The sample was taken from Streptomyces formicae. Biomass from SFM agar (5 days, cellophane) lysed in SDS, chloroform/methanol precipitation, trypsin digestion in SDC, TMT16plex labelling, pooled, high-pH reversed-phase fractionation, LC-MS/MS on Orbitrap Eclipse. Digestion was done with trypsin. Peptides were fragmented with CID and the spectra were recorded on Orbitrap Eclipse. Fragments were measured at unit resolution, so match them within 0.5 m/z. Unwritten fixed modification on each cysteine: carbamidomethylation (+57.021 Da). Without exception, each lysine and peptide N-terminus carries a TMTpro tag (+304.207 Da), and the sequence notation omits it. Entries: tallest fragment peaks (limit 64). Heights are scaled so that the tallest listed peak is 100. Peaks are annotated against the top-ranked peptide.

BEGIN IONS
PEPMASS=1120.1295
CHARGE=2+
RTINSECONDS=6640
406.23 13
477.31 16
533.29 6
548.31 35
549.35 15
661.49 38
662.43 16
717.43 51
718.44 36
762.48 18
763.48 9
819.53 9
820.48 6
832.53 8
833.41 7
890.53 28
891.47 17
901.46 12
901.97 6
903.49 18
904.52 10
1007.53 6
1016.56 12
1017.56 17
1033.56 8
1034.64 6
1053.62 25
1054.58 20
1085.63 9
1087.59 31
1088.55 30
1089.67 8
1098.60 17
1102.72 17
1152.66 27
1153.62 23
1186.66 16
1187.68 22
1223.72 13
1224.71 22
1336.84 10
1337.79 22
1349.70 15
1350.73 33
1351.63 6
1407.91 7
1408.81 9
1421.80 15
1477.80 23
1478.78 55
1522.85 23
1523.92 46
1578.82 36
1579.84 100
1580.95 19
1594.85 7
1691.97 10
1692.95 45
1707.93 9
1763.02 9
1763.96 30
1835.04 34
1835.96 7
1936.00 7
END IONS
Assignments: y6 = 717.43, b4 = 661.49, y15 = 1578.82, b3 = 548.31, y10 = 1087.59, b7 = 890.53, b9 = 1152.66, b8 = 1053.62, b13 = 1522.85, y14 = 1477.80, b9 isotope = 1153.62, b8 isotope = 1054.58, b5 = 762.48, y8 = 903.49, b7 isotope = 891.47, b2 = 477.31, y11 = 1186.66, b4 isotope = 662.43, b3 isotope = 549.35, y12 = 1349.70, b1 = 406.23, b10 = 1223.72, y9 = 1016.56, y16 = 1691.97, y8 isotope = 904.52, b11 = 1336.84, b5 isotope = 763.48, y17 = 1763.02, b6 = 819.53, y7 = 832.53, b12 = 1407.91, y4 = 533.29
Likeliest peptide: TAAITGAYVALADAITWAR (almost certain, 99%)
PTMs: only the fixed ones
Monoisotopic mass: 2238.2333 Da
Precursor mass error: +5.0 ppm
Protein's organism: Streptomyces formicae
Stretches of unproven order: A14-I15, T16-R19